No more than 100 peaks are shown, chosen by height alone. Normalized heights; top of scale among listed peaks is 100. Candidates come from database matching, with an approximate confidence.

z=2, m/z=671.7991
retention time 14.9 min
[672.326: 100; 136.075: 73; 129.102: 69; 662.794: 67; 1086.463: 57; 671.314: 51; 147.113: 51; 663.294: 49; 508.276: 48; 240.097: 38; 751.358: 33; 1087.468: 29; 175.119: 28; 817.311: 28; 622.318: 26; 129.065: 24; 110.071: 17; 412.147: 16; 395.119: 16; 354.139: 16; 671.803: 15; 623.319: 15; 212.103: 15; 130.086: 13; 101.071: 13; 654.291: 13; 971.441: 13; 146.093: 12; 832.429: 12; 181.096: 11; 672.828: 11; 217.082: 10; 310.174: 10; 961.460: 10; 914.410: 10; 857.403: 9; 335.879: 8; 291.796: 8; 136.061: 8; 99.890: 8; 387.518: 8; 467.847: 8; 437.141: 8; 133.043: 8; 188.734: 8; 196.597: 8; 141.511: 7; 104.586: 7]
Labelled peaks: a1 (101.071), y1-H2O (129.102), y1-NH3 (130.086), immonium Y (136.075), y1 (147.113), int. NP (212.103), b2-NH3 (240.097), y2 (310.174), b3-H2O (354.139), b4-NH3 (412.147), y4 (508.276), y5 (622.318), y5 M+1 (623.319), p-H2O(2+) (662.794), p-H2O(2+) M+1 (663.294), y6 (751.358), b7-H2O (817.311), y7 (914.410), y8 (971.441), y9 (1086.463), y9 M+1 (1087.468)
Possible sequences:
1. QQN(deam)GYENPTYK, 99%
Molecular formula: C58H83N15O22 | Intensity explained: 61% | Bond coverage: 8 of 10 | Species: Homo sapiens | Neutral mass: 1341.584 Da | Order not shown by the fragments: P8-T9

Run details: Species: Homo sapiens. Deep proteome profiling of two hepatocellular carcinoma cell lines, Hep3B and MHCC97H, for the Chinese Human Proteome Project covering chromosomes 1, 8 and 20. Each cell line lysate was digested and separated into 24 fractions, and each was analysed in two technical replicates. Conditions of this sample: run type: fraction series; strain: Hep3B; material: cells; health: hepatocellular carcinoma; method: Q Exactive, data-dependent LC-MS/MS; fraction: fraction 14. Tandem mass spectra were obtained by HCD.